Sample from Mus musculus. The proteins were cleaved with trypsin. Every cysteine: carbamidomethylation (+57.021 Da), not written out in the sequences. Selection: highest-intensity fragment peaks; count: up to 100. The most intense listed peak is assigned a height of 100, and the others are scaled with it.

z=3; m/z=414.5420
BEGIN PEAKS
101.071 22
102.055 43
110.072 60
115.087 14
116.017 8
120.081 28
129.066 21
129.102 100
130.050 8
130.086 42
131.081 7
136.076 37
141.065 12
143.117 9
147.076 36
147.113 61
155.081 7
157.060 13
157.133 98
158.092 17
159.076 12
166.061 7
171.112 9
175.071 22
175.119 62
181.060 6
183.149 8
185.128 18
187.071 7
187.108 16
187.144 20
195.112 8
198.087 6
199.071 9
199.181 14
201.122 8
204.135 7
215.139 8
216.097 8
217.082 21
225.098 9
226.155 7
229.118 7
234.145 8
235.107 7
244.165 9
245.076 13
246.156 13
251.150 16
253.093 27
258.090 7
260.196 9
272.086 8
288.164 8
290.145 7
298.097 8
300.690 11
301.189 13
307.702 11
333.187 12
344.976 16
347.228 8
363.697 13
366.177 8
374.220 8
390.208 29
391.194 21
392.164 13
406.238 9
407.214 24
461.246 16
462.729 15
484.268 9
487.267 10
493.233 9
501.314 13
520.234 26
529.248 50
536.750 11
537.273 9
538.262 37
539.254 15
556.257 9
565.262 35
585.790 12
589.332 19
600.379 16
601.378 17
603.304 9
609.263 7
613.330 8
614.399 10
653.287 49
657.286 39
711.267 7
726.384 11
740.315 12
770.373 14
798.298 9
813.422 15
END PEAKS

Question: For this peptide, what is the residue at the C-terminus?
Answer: Lysine, i.e. K.

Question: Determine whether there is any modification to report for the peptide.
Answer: No modification to report.

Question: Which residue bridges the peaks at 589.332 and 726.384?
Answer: The spacing comes out at 137.052. That corresponds to histidine (H), residue mass 137.059.

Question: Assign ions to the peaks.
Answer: y1 +K at 147.113; y2 +L at 260.196; y3 +S at 347.228; y5 +NQ at 589.332; y6 +H at 726.384; y6++ at 363.697; y7 +S at 813.422; y7++ at 407.214; y9++ +DE at 529.248; y10++ +L at 585.790; b2 +AL at 185.128; b6 at 653.287; y1-H2O at 129.102; y1-NH3 at 130.086; y8-H2O++ at 462.729; b10-H2O++ at 539.254; a2 at 157.133; Q immonium at 101.071; E immonium at 102.055; H immonium at 110.072

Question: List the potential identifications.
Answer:
1) ALDESHNQSLK: 99%

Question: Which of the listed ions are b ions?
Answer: b2 and b6.

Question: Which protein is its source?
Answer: Serine/threonine-protein kinase 10 (Stk10, O55098), residues 900 to 910.

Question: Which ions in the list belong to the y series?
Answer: y1, y2, y3, y5, y6, y7, y9 and y10.

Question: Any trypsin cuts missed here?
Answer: Zero.